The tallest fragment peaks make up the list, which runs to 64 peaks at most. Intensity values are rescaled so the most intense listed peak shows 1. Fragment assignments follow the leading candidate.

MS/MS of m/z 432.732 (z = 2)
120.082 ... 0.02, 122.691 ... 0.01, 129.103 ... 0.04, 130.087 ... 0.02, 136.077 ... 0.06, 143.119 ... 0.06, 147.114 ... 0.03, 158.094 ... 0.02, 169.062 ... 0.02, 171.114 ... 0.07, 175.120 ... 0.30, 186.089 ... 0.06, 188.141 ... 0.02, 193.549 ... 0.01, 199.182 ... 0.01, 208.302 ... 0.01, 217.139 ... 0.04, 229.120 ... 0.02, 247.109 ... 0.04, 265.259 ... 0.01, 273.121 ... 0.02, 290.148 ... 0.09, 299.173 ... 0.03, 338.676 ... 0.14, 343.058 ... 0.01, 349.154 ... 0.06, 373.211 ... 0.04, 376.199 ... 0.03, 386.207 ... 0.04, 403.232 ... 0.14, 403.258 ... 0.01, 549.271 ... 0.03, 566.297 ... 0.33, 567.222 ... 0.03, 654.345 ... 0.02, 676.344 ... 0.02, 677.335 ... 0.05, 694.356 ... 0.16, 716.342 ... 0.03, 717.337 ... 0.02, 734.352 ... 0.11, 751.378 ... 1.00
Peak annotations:
175.12  y1
290.15  y2
403.23  y3
566.30  y4
694.36  y5
751.38  y6
171.11  b2
299.17  b3
158.09  y1-NH3
273.12  y2-NH3
386.21  y3-NH3
549.27  y4-NH3
676.34  y5-H2O
677.34  y5-NH3
338.68  y5-H2O^2+
734.35  y6-NH3
143.12  a2
186.09  internal GQ
229.12  internal LD
349.15  internal GQY
136.08  immonium Y
ID: IGQYLDR
How sure: very high
PTMs: none
Explained intensity: 85%
Bond coverage: 6 of 6
Species: Trichoplusia ni
Order taken from the database: none

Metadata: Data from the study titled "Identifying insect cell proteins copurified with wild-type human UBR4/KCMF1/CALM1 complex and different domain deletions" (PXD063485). Species sampled: Trichoplusia ni. Sample conditions: strain: High Five cells; material: purified recombinant human UBR4/KCMF1/CALM1 complex with copurified insect proteins; extract: HisTrap affinity and size-exclusion purification. The sample was digested using trypsin. The instrument in this experiment was Orbitrap Exploris 480; ions were fragmented by HCD.